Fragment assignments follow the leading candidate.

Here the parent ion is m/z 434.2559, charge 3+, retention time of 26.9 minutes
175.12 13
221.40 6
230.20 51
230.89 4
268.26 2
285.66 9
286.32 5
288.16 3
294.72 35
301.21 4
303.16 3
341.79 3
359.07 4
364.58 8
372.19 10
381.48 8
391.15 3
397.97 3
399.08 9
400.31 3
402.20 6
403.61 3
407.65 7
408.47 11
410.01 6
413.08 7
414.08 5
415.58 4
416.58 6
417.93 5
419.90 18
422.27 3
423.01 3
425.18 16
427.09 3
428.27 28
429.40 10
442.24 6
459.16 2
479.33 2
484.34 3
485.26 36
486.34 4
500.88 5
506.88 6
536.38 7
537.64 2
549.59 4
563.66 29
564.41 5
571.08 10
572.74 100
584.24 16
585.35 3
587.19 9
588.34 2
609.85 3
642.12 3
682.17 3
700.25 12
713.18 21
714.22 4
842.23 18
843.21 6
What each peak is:
175.12	y1
230.20	y3++
285.66	y4-H2O++
294.72	y4++
301.21	b1
359.07	y5++
372.19	b2
408.47	y6++
428.27	prec-H2O+++
459.16	y3
485.26	b3
486.34	b3 isotope
500.88	y8++
563.66	b8++
584.24	b4
585.35	b4 isotope
700.25	y5-NH3
713.18	b5
714.22	b5 isotope
842.23	b6
843.21	b6 isotope
Candidate: [+229.1629]-AAIVEEQRR
How sure: confident, 99%
Precursor error: -0.2 ppm
Explained intensity: 50%
Protein: Coiled-coil domain-containing protein 91 (Ccdc91, Q9D8L5)
Location: 373-381
Order taken from the database: Q7-R8

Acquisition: The sample is from Mus musculus. Enzymatic digestion was performed using trypsin. Tandem mass spectra were obtained by CID. MS2 resolution: low (0.5 m/z tolerance).